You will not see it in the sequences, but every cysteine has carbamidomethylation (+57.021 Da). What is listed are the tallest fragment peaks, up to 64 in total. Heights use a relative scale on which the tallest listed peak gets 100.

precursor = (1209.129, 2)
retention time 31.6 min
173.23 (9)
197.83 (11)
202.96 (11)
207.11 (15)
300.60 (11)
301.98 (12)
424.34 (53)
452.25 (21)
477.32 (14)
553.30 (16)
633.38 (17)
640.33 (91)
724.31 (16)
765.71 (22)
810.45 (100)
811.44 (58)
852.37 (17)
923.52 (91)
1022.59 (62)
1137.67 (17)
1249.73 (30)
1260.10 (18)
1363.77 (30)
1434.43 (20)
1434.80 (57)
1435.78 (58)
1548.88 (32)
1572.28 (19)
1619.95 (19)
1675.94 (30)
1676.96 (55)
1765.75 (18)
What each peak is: 452.25 y4 | 553.30 y5 | 640.33 y6 | 810.45 y8 | 923.52 y9 | 1022.59 y10 | 1249.73 y12 | 1363.77 y13 | 1434.80 y14 | 1675.94 y17 | 724.31 b6-H2O | 852.37 b8-H2O | 207.11 a2
Hits:
1. AYWGTYGALANNIVIGLSTGFTK	0.90
Mods: none
Theoretical neutral mass: 2416.2427 Da
Species: Helicobacter pylori
Measured neutral mass: 2416.243 Da
Residues the ladder does not order: A1-Y6, G7-L9, N12-I13, G16-L17, G20-K23

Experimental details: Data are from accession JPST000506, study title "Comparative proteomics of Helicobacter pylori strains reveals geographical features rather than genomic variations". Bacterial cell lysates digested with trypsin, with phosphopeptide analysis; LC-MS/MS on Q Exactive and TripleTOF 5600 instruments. The sample: organism: Helicobacter pylori. Peptides were produced with trypsin as the protease.